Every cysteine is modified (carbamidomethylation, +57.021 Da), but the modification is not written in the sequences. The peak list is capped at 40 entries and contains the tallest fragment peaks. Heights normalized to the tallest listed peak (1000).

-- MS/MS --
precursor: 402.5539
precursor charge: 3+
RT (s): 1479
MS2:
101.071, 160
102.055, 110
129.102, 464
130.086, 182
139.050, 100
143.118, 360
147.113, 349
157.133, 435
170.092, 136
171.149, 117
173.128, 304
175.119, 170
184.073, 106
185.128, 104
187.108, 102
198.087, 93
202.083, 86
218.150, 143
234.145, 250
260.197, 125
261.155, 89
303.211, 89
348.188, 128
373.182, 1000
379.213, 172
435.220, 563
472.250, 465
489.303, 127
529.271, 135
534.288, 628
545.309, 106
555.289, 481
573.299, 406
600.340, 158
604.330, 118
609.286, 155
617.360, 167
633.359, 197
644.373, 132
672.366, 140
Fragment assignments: y1+ 147.113, y2+ 234.145, y3+ 348.188, y4+ 435.220, y5+ 534.288, y6+ 633.359, b3+ 373.182, b4+ 472.250, b5+ 573.299, b6+ 672.366, y1-H2O+ 129.102, y1-NH3+ 130.086, b5-H2O+ 555.289, a6+ 644.373, internal-SN-H2O 184.073, internal-VS 187.108, internal-SN 202.083
Call: RTDVTVVSNSK
Confidence: firm
Molecular formula: C49H88N16O19 | Intensity explained: 61% | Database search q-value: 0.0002 | Precursor neutral mass: 1204.640 Da | Order not shown by the fragments: R1-D3

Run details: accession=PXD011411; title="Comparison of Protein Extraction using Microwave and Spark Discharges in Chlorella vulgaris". Taxon: Chlorella vulgaris. Sample details: material: whole cells; treatment: spark discharge; extract: pellet; time: directly processed. Proteins were subjected to digestion with trypsin. Note that the data were acquired on Q Exactive with HCD fragmentation.